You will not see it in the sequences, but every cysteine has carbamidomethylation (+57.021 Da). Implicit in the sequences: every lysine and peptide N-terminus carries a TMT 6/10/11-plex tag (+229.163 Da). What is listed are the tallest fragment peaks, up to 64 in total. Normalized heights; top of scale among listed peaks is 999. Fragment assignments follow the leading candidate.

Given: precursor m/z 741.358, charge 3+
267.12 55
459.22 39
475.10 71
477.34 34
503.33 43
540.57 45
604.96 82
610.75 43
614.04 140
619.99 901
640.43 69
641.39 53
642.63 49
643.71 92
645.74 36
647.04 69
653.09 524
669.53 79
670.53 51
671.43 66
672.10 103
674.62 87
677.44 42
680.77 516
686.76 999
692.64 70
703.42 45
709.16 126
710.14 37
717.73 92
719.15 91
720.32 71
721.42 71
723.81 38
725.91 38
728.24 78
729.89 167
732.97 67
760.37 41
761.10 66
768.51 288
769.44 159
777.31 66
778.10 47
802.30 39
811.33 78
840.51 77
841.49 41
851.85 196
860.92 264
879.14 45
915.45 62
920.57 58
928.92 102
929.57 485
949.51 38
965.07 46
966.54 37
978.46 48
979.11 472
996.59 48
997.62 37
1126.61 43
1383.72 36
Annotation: 267.12 (y2), 503.33 (y4), 703.42 (y6), 840.51 (y7), 996.59 (y9), 477.34 (b2), 640.43 (b3), 768.51 (b4), 966.54 (b6), 614.04 (b8++), 760.37 (b11++), 928.92 (b14++), 653.09 (b15+++), 686.76 (b16+++), 719.15 (y13-H2O++), 459.22 (b2-H2O), 949.51 (b6-NH3), 604.96 (b8-H2O++), 619.99 (b14+++ or y11-H2O++), 851.85 (b13-NH3++ or b13-H2O++), 769.44 (b4 M+1), 841.49 (y7 M+1), 997.62 (y9 M+1)
Assignment: CSYQPTMEGVHTVHVTF [confident, 99%]
Molecular formula: C95[13C]4H149N24[15N]O29S2 | Calculated mass: 2221.0499 Da | Share of listed intensity explained: 50% | Bonds covered: 11 of 16 | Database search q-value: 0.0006 | Protein match: Filamin-A (FLNA, P21333)

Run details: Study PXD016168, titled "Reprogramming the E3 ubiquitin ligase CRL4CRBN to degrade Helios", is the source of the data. Biological source: Homo sapiens. Recorded for this sample: run type: fraction series; strain: Jurkat; material: cells; health: T-cell acute lymphoblastic leukemia cell line; time: 4 hours; tmt channels: vehicle (DMSO) x3, ALV1 1 µM, ALV2 1 µM; fraction: 20. Cleaved with trypsin. Instrument and fragmentation method: Orbitrap Fusion Lumos, CID. Fragment tolerance: 0.5 m/z.